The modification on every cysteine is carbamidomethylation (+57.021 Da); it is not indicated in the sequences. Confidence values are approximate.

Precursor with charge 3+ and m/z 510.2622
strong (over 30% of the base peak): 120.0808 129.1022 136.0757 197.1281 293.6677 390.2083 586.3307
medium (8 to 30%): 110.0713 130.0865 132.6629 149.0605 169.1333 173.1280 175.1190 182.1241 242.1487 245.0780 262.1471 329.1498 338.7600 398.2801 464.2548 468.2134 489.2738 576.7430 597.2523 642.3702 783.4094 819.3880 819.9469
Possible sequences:
1) QLDEELGGTPVQSR (90%)
Modifications: none
Elemental formula: C63H105N19O25
Calculated monoisotopic mass: 1527.7529 Da
Mass error: +7.8 ppm
Species: Mus musculus
Precursor neutral mass: 1527.765 Da
Order taken from the database: Q1-L2, D3-T9
What each peak is: {"y5": 586.3307, "y5²⁺": 293.6677, "PV internal": 197.1281, "y3": 390.2083, "y1": 175.1190, "y4": 489.2738, "PV-CO internal": 169.1333, "y8-H2O": 783.4094, "DE internal": 245.0780, "b4-H2O": 468.2134, "b5-H2O": 597.2523, "b2": 242.1487, "y2": 262.1471}

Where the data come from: This one is from Mus musculus. Cleavage enzyme: trypsin. Note that the instrument was Q Exactive.